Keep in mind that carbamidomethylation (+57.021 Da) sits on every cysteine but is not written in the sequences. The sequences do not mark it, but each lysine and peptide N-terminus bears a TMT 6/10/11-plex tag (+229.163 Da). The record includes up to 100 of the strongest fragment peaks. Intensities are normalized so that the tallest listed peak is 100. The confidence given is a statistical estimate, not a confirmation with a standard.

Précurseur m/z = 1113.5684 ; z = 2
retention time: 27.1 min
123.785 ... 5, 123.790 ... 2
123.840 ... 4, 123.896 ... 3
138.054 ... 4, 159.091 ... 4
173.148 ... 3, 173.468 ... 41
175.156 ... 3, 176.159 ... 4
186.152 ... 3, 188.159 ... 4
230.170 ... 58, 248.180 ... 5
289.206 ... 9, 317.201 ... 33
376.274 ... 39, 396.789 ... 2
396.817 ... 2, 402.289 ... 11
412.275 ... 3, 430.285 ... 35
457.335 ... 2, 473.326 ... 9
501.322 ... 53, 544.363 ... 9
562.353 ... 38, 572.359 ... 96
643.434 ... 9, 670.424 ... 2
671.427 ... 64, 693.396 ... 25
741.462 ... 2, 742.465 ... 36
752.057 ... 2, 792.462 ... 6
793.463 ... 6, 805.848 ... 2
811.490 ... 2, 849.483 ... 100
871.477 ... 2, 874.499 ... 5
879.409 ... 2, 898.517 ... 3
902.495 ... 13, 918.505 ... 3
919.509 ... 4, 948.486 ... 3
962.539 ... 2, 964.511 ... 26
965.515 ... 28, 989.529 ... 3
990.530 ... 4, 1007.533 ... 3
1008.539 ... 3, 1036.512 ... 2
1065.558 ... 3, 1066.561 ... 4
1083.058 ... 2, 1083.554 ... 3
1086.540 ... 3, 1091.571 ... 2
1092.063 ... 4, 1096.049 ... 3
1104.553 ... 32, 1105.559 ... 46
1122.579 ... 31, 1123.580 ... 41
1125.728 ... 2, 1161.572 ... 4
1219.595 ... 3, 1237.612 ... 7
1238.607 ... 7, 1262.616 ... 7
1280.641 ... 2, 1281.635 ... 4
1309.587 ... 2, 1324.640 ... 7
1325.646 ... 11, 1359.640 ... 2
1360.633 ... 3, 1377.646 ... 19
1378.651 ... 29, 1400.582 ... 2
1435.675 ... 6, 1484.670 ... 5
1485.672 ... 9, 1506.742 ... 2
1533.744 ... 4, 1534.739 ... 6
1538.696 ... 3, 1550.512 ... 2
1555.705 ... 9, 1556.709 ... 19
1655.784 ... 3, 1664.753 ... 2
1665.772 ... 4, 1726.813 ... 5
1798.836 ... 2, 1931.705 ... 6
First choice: SLAAVACSDGTN(+0.98)GVMWK (confidence 0.99)
Chemical formula: C90[13C]8H158N22[15N]2O30S2 | Calculated mass: 2225.1226 Da | Precursor mass error: -0.2 ppm | Share of listed intensity explained: 81% | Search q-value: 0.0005 | Source protein: Uncharacterized protein (CTHT_0068470, G0SH28) | Residues: 33-49 | Observed mass: 2225.122 Da | Order not fixed by the main ion series: none
Annotation: 159.091 immonium W | 230.170 tag ion | 289.206 a(1) | 317.201 b(1) | 376.274 y(1) | 402.289 a(2) | 412.275 b(2)-H2O | 430.285 b(2) | 473.326 a(3) | 501.322 b(3) | 544.363 a(4) | 562.353 y(2) | 572.359 b(4) | 643.434 a(5) | 671.427 b(5) | 693.396 y(3) | 742.465 b(6) | 792.462 y(4) | 849.483 y(5) | 874.499 a(7) | 902.495 b(7) | 964.511 y(6) | 965.515 y(6) isotope | 989.529 b(8) | 990.530 b(8) isotope | 1065.558 y(7) | 1086.540 b(9)-H2O | 1104.553 b(9) | 1105.559 y(8)-NH3 | 1122.579 y(8) | 1123.580 y(8) isotope | 1161.572 b(10) | 1219.595 y(9)-H2O | 1237.612 y(9) | 1238.607 y(9) isotope | 1262.616 b(11) | 1324.640 y(10) | 1359.640 b(12)-H2O | 1360.633 b(12)-NH3 | 1377.646 b(12) | 1378.651 b(12) isotope | 1484.670 y(11) | 1485.672 y(11) isotope | 1533.744 b(14) | 1534.739 b(14) isotope | 1555.705 y(12)

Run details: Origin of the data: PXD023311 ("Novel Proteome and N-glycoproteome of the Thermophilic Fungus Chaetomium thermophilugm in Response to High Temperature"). Organism of origin: Thermochaetoides thermophila. Recorded for this sample: strain: CGMCC 3.17990; material: mycelium; medium: CCM medium; time: 3 days growth; temperature: 30, 50 and 55 °C mixed in one TMT set; fraction: 5. enzyme=trypsin. Tandem mass spectra were obtained on Q Exactive Plus by means of HCD fragmentation.